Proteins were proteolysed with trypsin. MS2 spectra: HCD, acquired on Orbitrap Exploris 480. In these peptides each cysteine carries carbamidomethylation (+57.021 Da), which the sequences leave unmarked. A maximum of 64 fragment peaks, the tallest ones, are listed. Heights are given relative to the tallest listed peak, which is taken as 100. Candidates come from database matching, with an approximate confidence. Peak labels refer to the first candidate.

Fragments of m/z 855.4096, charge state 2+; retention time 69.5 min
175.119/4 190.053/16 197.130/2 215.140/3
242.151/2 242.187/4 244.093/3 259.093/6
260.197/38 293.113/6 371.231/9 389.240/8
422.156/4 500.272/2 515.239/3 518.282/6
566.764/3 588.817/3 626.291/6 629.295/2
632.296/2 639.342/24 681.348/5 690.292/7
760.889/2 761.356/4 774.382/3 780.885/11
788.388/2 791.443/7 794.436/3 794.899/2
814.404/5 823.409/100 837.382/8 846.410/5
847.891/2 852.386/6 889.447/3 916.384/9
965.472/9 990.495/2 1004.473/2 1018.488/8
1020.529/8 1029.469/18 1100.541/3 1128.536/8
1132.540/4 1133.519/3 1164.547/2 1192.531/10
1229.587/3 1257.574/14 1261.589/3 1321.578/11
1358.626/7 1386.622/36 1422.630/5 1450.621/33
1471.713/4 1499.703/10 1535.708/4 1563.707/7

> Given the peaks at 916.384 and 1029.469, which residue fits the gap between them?
The two peaks differ by 113.085; this matches leucine or isoleucine (L/I), residue mass 113.084.

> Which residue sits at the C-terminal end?
K (lysine).

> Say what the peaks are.
y2 (260.197), y3 (389.240), y4 (518.282), y5 (681.348), y6 (794.436), y8 (1020.529), y9^2 (588.817), y10^2 (639.342), y12^2 (760.889), b1 (190.053), b5 (690.292), b7 (916.384), b8 (1029.469), b8^2 (515.239), b9 (1192.531), b10 (1321.578), b11 (1450.621), b12 (1563.707), y2-H2O (242.187), y3-H2O (371.231), y4-H2O (500.272), b5-CH4SO (626.291), b7-CH4SO (852.386), b8-CH4SO (965.472), b9-CH4SO (1128.536), b10-CH4SO (1257.574), b11-CH4SO (1386.622), b12-CH4SO (1499.703), a11 (1422.630), a12 (1535.708), p-CH4SO^2 (823.409), p-H2O^2 (846.410), internal QD (244.093), internal EE (259.093), internal YE (293.113), internal YEE (422.156), internal PELYE (632.296)

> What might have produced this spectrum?
[Acetyl]-M[Oxidation]QDTRPELYEEIK
ID confidence: 0.99
Could also be: none close